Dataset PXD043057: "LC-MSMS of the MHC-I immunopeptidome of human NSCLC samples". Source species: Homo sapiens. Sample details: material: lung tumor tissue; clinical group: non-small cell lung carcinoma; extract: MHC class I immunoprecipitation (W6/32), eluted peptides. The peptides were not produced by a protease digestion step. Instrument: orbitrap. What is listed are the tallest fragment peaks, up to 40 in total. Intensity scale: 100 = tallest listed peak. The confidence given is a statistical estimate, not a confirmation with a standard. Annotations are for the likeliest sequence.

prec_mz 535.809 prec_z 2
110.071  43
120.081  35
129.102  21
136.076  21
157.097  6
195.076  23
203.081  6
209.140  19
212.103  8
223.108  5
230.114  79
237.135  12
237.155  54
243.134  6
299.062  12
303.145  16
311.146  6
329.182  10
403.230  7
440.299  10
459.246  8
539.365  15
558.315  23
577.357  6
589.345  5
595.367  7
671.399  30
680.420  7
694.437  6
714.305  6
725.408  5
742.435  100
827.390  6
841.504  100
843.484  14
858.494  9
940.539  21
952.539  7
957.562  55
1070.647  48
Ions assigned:
y2 303.145
y3 459.246
y4 558.315
y5 671.399
y6 742.435
y7 841.504
b2 230.114
b3 329.182
y6-NH3 725.408
y8-NH3 952.539
b2-H2O 212.103
AIVR internal 440.299
imm. H 110.071
imm. F 120.081
Likeliest peptide: TQVAIVRHF
Probability correct: 99%
Modified residues: none; Monoisotopic mass: 1069.6033 Da; Organism: Homo sapiens; Measured neutral mass: 1069.603 Da; Order taken from the database: T1-Q2, H8-F9